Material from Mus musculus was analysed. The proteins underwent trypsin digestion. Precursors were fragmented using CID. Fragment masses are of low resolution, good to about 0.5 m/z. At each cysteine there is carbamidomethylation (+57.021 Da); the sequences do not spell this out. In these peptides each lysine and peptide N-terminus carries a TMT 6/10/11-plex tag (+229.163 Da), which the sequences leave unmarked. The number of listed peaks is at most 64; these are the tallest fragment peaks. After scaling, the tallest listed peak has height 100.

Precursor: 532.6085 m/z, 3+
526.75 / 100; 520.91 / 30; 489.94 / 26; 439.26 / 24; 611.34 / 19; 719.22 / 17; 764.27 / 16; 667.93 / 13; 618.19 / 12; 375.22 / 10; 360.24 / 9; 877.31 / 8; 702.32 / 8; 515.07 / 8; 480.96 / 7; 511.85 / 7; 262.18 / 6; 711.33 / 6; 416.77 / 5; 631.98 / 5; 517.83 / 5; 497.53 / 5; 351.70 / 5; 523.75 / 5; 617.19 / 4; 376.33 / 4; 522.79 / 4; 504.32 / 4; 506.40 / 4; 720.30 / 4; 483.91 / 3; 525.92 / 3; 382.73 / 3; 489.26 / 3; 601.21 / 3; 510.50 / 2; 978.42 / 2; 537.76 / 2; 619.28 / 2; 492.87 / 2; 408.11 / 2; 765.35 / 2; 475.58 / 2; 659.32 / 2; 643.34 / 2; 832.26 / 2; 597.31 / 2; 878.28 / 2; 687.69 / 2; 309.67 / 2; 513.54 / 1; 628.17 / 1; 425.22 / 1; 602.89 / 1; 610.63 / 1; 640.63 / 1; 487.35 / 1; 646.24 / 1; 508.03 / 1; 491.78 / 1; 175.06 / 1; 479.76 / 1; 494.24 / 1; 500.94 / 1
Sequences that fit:
  EEEFLTNELSR (secure)
PTMs: only the fixed ones; Molecular formula: C66[13C]4H111N16[15N]O25; Explained intensity: 69%; Cleavages seen: 8 of 10; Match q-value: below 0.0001; Taxon: Mus musculus; Observed mass: 1594.804 Da; Residues whose order the peaks leave open: E1-E3
Fragment matches: 262.18 = y2, 360.24 = y6^2+, 375.22 = y3, 416.77 = y7^2+, 439.26 = b5^2+, 489.94 = b6^2+ or y8^2+, 504.32 = y4, 526.75 = prec-H2O^3+, 537.76 = b7-H2O^2+, 601.21 = y5-NH3, 611.34 = b8^2+, 617.19 = b3, 618.19 = y5, 667.93 = b9^2+, 702.32 = b10-H2O^2+ or y6-NH3, 711.33 = b10^2+, 719.22 = y6, 720.30 = y6 iso1, 764.27 = b4, 765.35 = b4 iso1, 877.31 = b5, 878.28 = b5 iso1, 978.42 = b6